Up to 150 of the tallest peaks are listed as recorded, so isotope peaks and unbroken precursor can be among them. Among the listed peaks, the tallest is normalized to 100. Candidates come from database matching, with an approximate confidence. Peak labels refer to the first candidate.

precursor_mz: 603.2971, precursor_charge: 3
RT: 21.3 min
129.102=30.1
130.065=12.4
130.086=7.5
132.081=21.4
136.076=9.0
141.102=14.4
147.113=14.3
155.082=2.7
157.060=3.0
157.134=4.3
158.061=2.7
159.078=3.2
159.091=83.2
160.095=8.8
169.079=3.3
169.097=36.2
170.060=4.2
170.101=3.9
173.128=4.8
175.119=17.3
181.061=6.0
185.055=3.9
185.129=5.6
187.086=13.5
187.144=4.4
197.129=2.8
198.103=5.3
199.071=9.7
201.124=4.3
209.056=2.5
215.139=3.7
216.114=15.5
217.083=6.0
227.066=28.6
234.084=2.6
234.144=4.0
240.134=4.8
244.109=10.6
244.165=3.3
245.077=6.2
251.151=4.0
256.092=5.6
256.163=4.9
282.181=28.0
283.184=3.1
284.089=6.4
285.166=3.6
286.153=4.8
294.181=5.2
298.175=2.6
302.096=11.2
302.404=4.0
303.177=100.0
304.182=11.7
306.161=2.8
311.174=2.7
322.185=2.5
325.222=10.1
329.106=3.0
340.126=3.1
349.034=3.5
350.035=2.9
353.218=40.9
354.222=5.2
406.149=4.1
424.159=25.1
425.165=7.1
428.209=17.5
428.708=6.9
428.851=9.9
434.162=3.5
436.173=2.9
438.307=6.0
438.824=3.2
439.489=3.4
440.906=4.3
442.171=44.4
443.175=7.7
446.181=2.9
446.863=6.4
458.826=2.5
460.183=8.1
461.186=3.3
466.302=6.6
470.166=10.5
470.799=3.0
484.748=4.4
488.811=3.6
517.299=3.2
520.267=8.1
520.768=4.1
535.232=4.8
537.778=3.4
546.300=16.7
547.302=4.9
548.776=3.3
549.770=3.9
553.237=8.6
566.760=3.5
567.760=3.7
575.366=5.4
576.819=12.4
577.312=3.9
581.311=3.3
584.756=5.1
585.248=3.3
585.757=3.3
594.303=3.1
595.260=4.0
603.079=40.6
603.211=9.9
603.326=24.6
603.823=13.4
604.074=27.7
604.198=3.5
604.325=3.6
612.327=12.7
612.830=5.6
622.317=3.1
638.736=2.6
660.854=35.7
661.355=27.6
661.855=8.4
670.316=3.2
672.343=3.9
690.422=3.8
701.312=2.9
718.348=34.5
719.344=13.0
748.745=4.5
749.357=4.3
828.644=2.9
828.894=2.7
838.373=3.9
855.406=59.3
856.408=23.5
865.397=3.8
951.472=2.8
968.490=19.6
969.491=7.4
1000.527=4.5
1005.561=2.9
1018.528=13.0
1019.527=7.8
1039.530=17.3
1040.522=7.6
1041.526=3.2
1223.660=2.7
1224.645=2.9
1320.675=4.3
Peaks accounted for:
141.102: internal PA-CO
157.134: internal AL-CO
159.091: Imm-W
160.095: Imm-W+i
169.097: internal PA
170.101: internal PA+i
175.119: y1
185.129: internal AL
216.114: internal GW-CO
217.083: a2
227.066: b2-H2O
244.109: internal GW
245.077: b2
251.151: internal IH
282.181: internal PAL
283.184: internal PAL+i
284.089: b3-H2O
285.166: y2-H2O
286.153: y2-NH3
302.096: b3
303.177: y2
304.182: y2+i
322.185: internal AIH
353.218: internal PALA
354.222: internal PALA+i
428.209: y7²⁺
428.708: y7²⁺+i
466.302: internal PALAI
470.166: b4-H2O
484.748: y8²⁺
520.267: y9²⁺
520.768: y9²⁺+i
546.300: y4
547.302: y4+i
612.327: y11²⁺
612.830: y11²⁺+i
660.854: y12²⁺
661.355: y12²⁺+i
661.855: y12²⁺+2i
718.348: y6
719.344: y6+i
838.373: y7-NH3
855.406: y7
856.408: y7+i
951.472: y8-NH3
968.490: y8
969.491: y8+i
1039.530: y9
Candidate sequences: {"EDGWPALAIHGDKDQR": "99%"}
Modifications: none | Elemental formula: C78H118N24O26 | Calculated monoisotopic mass: 1806.8649 Da | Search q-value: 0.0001 | Species: Saccharomyces cerevisiae | Residues whose order the peaks leave open: E1-D2, A6-L7, G11-D12, K13-D14

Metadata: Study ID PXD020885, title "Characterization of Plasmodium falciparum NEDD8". The sample analysed here came from Saccharomyces cerevisiae. Digestion of the proteins employed trypsin. The peptide ions were fragmented by HCD; the mass spectrometer was Q Exactive HF.